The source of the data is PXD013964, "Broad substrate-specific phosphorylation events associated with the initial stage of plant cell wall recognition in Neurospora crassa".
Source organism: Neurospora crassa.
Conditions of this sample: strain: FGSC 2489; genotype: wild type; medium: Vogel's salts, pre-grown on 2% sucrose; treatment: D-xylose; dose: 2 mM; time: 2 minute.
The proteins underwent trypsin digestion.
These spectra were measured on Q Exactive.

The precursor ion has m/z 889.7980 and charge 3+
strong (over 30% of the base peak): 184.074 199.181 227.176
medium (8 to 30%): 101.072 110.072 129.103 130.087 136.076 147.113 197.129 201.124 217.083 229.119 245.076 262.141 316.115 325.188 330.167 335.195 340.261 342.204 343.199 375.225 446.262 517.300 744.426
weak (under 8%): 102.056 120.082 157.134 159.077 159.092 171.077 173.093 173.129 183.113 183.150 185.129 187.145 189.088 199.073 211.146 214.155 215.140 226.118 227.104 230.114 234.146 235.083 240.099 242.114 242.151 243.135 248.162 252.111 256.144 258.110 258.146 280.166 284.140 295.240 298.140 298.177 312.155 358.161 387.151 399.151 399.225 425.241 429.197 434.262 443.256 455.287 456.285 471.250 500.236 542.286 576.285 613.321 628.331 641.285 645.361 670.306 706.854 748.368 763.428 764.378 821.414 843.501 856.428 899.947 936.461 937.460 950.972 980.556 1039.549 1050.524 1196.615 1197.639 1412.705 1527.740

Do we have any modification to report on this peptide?
No, nothing to report.

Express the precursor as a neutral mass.
2666.372 Da. Working: subtract the proton mass 1.00728 from the m/z, then multiply by 3.

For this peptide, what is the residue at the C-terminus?
Lysine (K)

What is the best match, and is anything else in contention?
ILLLDEATSALDSESEHVVQAALDK
Confidence: 99%

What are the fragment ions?
y(1)+ = 147.113 | y(2)+ = 262.141 | y(3)+ = 375.225 | y(4)+ = 446.262 | y(5)+ = 517.300 | y(6)+ = 645.361 | y(7)+ = 744.426 | y(8)+ = 843.501 | y(9)+ = 980.556 | y(13)+ = 1412.705 | y(13)++ = 706.854 | y(14)+ = 1527.740 | y(14)++ = 764.378 | y(16)++ = 856.428 | y(17)++ = 899.947 | y(20)++ = 1050.524 | b(2)+ = 227.176 | b(3)+ = 340.261 | y(1)-H2O+ = 129.103 | y(1)-NH3+ = 130.087 | y(6)-NH3+ = 628.331 | a(2)+ = 199.181 | AL-CO internal = 157.134 | SA internal = 159.077 | TS-H2O internal = 171.077 | AT internal = 173.093 | AL internal = 185.129 | TS internal = 189.088 | SE-H2O internal = 199.073 | LD-CO internal = 201.124 | SE internal = 217.083 | LD internal = 229.119 | DE internal = 245.076 | DEA internal = 316.115 | LLD internal = 342.204 | LDE internal = 358.161 | LDEA internal = 429.197 | LLLD internal = 455.287 | LLDE internal = 471.250 | immonium Q = 101.072 | immonium E = 102.056 | immonium H = 110.072

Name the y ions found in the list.
y1, y2, y3, y4, y5, y6, y7, y8, y9, y13, y14, y16, y17 and y20.

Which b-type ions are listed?
b2 and b3.

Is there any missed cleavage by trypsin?
No.